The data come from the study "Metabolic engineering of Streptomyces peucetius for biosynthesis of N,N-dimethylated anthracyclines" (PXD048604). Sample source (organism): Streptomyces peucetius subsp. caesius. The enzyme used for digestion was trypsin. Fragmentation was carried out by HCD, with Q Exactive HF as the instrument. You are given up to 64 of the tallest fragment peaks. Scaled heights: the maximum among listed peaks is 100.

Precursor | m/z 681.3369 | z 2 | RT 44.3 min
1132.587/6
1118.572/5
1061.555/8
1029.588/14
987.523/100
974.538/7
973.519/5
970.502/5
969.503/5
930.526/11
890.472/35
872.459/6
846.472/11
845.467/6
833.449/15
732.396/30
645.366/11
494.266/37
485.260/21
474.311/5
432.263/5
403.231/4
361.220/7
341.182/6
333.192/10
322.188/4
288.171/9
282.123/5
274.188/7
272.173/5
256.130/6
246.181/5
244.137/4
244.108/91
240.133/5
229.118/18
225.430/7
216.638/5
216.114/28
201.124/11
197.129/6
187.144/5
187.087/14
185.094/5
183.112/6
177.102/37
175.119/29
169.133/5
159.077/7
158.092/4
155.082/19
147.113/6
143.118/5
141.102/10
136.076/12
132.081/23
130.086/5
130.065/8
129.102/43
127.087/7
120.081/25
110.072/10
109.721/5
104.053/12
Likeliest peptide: GWMPGTSGNLSVR
How sure: secure, 99%
Chemical formula: C58H92N18O18S | Precursor error: +2.6 ppm | Intensity explained: 56% | Bonds covered: 9 of 12 | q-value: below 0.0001 | Neutral mass: 1360.659 Da | Residues whose order the peaks leave open: G1-W2, G8-L10
Interpreted peaks: imm. M = 104.053 | int. PG-CO = 127.087 | int. PG = 155.082 | y1-NH3 = 158.092 | int. GT = 159.077 | y1 = 175.119 | int. LS-H2O = 183.112 | int. LS = 201.124 | a2 = 216.114 | b2 = 244.108 | int. PGT = 256.130 | y2 = 274.188 | y3 = 361.220 | y10-H2O 2+ = 485.260 | y10 2+ = 494.266 | y6 = 645.366 | y7 = 732.396 | y8 = 833.449 | y9-H2O = 872.459 | y9 = 890.472 | y10-NH3 = 970.502 | y10 = 987.523 | y11 = 1118.572